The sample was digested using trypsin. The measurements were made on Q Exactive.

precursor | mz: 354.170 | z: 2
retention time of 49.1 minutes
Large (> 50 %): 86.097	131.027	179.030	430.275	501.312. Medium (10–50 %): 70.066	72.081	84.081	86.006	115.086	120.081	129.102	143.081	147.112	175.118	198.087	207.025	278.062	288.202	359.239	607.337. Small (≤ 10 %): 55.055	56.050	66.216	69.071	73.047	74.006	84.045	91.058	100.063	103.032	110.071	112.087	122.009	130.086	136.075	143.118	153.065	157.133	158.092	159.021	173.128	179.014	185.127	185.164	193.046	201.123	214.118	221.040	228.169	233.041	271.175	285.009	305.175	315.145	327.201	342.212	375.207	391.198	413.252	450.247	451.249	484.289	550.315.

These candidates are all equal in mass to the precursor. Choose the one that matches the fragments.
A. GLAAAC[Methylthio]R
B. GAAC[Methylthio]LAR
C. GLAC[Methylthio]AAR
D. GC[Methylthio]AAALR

Answer: D

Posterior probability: 0.99
Peak annotations:
175.118	y1
288.202	y2
359.239	y3
430.275	y4
501.312	y5
207.025	b2
278.062	b3
158.092	y1-NH3
271.175	y2-NH3
342.212	y3-NH3
413.252	y4-NH3
484.289	y5-NH3
179.030	a2
115.086	internal-AA-CO
143.081	internal-AA
157.133	internal-AL-CO
185.127	internal-AL
193.046	internal-C[Methylthio]A-CO
214.118	internal-AAA
221.040	internal-C[Methylthio]A
327.201	internal-AAAL
86.097	L/I immonium
112.087	R-NH3 immonium